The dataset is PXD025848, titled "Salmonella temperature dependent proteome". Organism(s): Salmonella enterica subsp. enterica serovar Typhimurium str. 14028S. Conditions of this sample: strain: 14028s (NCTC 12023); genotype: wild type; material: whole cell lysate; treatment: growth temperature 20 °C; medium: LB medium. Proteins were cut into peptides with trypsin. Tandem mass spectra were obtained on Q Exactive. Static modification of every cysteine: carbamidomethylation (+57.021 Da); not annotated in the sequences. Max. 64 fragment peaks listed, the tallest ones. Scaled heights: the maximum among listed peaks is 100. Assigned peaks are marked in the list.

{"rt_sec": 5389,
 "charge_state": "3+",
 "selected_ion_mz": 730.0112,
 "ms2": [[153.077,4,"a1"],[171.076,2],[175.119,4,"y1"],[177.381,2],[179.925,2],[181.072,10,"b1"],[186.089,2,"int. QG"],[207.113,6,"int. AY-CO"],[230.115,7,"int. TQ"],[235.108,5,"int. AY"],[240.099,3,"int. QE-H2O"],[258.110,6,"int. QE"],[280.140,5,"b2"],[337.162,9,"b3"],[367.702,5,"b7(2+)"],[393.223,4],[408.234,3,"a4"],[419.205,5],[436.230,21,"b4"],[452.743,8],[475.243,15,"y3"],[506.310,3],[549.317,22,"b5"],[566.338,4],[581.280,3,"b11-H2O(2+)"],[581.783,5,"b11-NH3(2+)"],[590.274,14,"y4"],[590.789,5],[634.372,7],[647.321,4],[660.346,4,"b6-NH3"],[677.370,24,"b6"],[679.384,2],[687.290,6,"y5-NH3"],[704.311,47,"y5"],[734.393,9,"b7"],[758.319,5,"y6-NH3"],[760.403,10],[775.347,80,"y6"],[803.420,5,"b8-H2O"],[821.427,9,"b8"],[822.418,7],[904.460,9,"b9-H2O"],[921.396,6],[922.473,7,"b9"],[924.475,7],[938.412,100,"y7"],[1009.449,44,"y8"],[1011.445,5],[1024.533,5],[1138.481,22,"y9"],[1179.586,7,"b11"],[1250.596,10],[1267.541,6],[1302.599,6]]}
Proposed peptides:
1. [+43.0058]-HVGVLQGSTQEAYANDNWR (highly likely)
PTMs: carbamylation on the N-terminus
Chemical formula: C93H138N30O32
Calculated mass: 2187.0093 Da
Matched intensity: 83%
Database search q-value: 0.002
Precursor neutral mass: 2187.012 Da